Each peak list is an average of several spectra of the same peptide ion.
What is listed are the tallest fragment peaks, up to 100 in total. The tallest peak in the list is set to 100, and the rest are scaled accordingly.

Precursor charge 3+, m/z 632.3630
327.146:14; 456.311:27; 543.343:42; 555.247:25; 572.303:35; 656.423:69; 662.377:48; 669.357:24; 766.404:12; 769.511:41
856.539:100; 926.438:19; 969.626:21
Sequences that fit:
1) ILVMDPPC[Carbamidomethyl]ISILSPVLK | 99%
Chemical formula: C87H151N19O23S2 | Calculated monoisotopic mass: 1894.0672 Da | Intensity explained: 97% | Order not fixed by the main ion series: I1-D5, P14-K17
Interpreted peaks: {"y4": 456.311, "y5": 543.343, "y6": 656.423, "y7": 769.511, "y8": 856.539, "y9": 969.626, "y12++": 662.377, "b5": 572.303, "b6": 669.357, "b7": 766.404, "b8": 926.438, "PPC[Carbamidomethyl]IS internal": 555.247}

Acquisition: Sample origin: Zea mays. Spectra were acquired by CID fragmentation.